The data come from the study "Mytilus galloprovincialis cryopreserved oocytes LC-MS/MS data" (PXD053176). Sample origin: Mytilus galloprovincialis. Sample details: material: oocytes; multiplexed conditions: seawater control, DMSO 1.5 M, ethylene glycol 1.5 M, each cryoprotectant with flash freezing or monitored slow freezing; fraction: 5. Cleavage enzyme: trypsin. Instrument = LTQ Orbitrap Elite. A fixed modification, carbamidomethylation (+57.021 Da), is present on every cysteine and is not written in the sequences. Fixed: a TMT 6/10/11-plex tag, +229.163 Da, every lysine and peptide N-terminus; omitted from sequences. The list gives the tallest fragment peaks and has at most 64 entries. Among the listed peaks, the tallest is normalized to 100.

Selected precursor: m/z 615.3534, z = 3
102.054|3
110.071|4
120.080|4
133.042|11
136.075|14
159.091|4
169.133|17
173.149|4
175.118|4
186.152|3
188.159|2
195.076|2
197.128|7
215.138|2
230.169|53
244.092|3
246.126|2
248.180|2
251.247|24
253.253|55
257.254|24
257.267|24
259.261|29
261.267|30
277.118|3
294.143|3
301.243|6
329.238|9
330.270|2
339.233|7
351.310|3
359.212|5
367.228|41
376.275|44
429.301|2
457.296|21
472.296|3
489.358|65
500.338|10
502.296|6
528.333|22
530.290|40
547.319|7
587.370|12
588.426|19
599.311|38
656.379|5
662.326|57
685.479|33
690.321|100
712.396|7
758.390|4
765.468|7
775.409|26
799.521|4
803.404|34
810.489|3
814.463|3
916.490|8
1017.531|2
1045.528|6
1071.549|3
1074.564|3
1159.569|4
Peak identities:
y1 +K	376.275
y2 +L	489.358
y3 +V	588.426
y4 +P	685.479
y5 +N	799.521
b1 +H	367.228
b2 +Y	530.290
b3 +C	690.321
b4 +I	803.404
b5 +I	916.490
b6 +E	1045.528
b7 +N	1159.569
a1	339.233
a2	502.296
a3	662.326
a4	775.409
a6	1017.531
int(PV-CO)	169.133
int(PV)	197.128
int(EN)	244.092
E immonium	102.054
H immonium	110.071
C(cam) immonium	133.042
Y immonium	136.075
cleaved tag	230.169
Assignment: HYCIIENPVLK
Match probability: 0.99
PTMs: only the fixed ones
Chemical formula: C79[13C]8H140N18[15N]2O21S
Protein's organism: Mytilus galloprovincialis
Observed mass: 1843.038 Da